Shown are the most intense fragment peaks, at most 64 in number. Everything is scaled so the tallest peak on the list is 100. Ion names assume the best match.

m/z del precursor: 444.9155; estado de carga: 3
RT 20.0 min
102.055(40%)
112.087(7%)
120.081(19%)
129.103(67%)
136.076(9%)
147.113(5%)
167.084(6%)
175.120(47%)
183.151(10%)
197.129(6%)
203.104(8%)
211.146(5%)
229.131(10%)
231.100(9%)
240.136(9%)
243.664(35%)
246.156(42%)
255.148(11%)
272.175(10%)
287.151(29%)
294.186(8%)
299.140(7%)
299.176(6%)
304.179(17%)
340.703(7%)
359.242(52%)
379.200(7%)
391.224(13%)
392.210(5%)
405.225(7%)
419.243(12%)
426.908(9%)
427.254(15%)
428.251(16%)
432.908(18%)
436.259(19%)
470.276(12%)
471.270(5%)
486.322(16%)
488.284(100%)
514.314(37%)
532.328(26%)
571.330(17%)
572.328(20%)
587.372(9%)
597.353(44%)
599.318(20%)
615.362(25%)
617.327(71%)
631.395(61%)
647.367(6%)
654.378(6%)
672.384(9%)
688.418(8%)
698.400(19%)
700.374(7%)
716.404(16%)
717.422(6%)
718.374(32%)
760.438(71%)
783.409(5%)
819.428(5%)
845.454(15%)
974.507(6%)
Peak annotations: 175.120 (y1), 246.156 (y2), 359.242 (y3), 488.284 (y4), 617.327 (y5), 718.374 (y6), 819.428 (y7), 304.179 (b2), 514.314 (b4), 615.362 (b5), 716.404 (b6), 845.454 (b7), 974.507 (b8), 229.131 (y2-NH3), 470.276 (y4-H2O), 599.318 (y5-H2O), 287.151 (b2-NH3), 597.353 (b5-H2O), 299.176 (b5-H2O(2+)), 698.400 (b6-H2O), 486.322 (a4), 587.372 (a5), 688.418 (a6), 183.151 (internal-PL-CO), 203.104 (internal-TT), 211.146 (internal-PL), 231.100 (internal-TE), 102.055 (imm(E)), 112.087 (imm(R-NH3)), 120.081 (imm(F))
Rank 1: FRPLTTEEIAR
Confidence in the match: confident, 99%
Mods: none; Molecular formula: C59H97N17O18; Theoretical neutral mass: 1331.7197 Da; Matched intensity: 58%; Bond coverage: 8 of 10; From protein: dTTP/UTP pyrophosphatase (SAMN02745219_01496, A0A1M6FK10); Location: 127-137; Observed mass: 1331.725 Da; Residues the ladder does not order: F1-R2, P3-L4

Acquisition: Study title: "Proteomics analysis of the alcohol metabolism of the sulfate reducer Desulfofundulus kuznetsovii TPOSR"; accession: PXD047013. Derived from Desulfofundulus sp. TPOSR. Sample conditions: strain: TPOSR (DSM 110707); genome: GCF_011393055.1; material: cells; treatment: lactate (20 mM) as electron donor; time: mid-exponential phase. Digestion was done with trypsin. Fragmentation: HCD; instrument: Orbitrap Exploris 480.